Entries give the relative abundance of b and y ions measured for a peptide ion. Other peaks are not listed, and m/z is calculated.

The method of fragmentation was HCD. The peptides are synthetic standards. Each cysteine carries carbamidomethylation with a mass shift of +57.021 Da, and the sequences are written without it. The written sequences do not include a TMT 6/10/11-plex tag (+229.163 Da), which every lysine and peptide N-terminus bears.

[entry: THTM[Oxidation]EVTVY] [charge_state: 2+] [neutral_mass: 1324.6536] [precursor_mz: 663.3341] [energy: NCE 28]
182.081 = 138 = y1 / 281.150 = 138 = y2 / 358.684 = 172 = b4^2 / 382.197 = 34 = y3
423.205 = 930 = b5^2 / 468.277 = 138 = b2 / 472.739 = 999 = b6^2 / 523.263 = 861 = b7^2
569.324 = 103 = b3 / 572.797 = 103 = b8^2 / 716.360 = 69 = b4 / 845.402 = 207 = b5
944.471 = 413 = b6 / 1045.519 = 172 = b7

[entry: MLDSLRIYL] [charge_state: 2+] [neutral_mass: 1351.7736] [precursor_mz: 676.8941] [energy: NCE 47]
132.102 = 50 = y1 / 295.165 = 190 = y2 / 361.211 = 549 = b1 / 473.273 = 120 = b6^2
474.295 = 260 = b2 / 564.350 = 70 = y4 / 589.322 = 999 = b3 / 676.354 = 769 = b4
764.466 = 320 = y6 / 789.438 = 200 = b5 / 879.493 = 90 = y7

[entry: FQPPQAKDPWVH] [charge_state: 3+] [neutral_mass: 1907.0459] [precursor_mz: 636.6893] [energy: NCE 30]
156.077 = 609 = y1 / 255.145 = 180 = y2 / 377.239 = 60 = b1 / 441.224 = 20 = y3
505.297 = 230 = b2 / 538.277 = 260 = y4 / 541.303 = 10 = y7^2 / 602.350 = 10 = b3
628.382 = 100 = b7^2 / 653.304 = 20 = y5 / 685.895 = 999 = b8^2 / 702.385 = 40 = y10^2
734.422 = 50 = b9^2 / 827.461 = 370 = b5 / 876.995 = 380 = b11^2 / 898.498 = 10 = b6

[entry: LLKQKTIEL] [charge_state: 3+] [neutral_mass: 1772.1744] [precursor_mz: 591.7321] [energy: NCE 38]
343.254 = 999 = b1 / 407.302 = 333 = b3^2 / 456.338 = 500 = b2 / 471.331 = 333 = b4^2
649.960 = 166 = b5^2 / 659.429 = 666 = y7^2 / 700.484 = 166 = b6^2 / 715.971 = 999 = y8^2
832.534 = 166 = y5 / 960.593 = 166 = y6